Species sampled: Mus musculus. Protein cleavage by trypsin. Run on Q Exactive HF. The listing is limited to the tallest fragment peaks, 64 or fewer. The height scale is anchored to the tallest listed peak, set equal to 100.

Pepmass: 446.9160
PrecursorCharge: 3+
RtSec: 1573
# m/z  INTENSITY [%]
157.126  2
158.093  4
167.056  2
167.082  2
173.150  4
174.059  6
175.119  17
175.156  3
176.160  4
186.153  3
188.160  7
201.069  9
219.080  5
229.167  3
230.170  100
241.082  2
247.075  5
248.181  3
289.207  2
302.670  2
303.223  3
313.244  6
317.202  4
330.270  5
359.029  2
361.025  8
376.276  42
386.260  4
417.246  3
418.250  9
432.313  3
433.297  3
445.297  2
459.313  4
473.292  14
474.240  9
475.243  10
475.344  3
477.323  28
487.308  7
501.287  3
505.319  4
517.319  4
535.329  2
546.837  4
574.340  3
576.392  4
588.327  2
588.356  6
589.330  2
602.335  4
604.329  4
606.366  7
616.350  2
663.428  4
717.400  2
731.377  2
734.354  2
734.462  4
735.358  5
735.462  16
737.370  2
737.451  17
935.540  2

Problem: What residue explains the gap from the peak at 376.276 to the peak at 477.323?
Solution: For a gap of 101.047, the match is threonine (T), with residue mass 101.048.

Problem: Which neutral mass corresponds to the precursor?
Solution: Taking the proton mass 1.00728 off the m/z and then multiplying by 3 gives 1337.726 Da.

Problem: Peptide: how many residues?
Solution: Its length is 7 residues.

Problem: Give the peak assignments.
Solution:
376.276: y1 +K(+229.16)
477.323: y2 +T
606.366: y3 +E
546.837: y5^2 +K(+229.16)E
247.075: b2 +MD
604.329: b3 +K(+229.16)
302.670: b3^2
459.313: y2-H2O
588.356: y3-H2O
717.400: y4-H2O
219.080: a2
602.335: internal-DK(+229.16)E
616.350: internal-K(+229.16)EE
731.377: internal-DK(+229.16)EE
230.170: cleaved tag

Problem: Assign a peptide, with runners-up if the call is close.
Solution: MDK(+229.16)EETK(+229.16)
Reliability: fairly confident
Other possibilities: none found

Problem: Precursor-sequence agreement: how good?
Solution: Calculated m/z: 446.9162; error: -0.4 ppm.

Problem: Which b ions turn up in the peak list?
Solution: b2 and b3.

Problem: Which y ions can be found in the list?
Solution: y1, y2, y3 and y5.

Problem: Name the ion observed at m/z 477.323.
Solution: The signal at m/z 477.323 corresponds to y2, namely the last 2 residues (TK), charge 1+.